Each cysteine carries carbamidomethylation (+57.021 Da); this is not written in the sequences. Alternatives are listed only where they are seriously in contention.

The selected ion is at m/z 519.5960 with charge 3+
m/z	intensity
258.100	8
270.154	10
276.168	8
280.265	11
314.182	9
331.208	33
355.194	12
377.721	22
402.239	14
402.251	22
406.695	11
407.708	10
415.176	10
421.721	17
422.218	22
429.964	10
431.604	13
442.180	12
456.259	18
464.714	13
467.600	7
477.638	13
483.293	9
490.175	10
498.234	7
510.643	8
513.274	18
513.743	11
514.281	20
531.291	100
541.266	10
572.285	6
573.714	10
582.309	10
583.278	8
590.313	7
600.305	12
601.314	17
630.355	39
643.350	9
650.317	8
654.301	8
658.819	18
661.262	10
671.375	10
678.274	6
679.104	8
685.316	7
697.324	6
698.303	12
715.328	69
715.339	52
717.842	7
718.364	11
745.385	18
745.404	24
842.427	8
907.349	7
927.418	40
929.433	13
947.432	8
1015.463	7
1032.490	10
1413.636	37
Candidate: ARLDSGDPDVEAGVR, very strong
Modifications: none; Theoretical neutral mass: 1555.7590 Da; Species: Caulobacter vibrioides; Neutral mass: 1555.766 Da
Ion assignments:
ion	m/z
y3-NH3	314.182
y3	331.208
y4	402.251
b8^2	406.695
y8^2	421.721
b4	456.259
y5-H2O	513.274
b10^2	513.743
y5	531.291
b6-H2O	582.309
b6-NH3	583.278
b6	600.305
y6	630.355
b7-H2O	697.324
b7-NH3	698.303
b7	715.339
y7	745.385
y8	842.427
b9	927.418

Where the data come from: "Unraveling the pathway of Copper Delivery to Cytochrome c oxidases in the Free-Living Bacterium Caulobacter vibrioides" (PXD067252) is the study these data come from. The sample is from Caulobacter vibrioides NA1000. The digestion used trypsin. Instrument of acquisition: timsTOF Pro.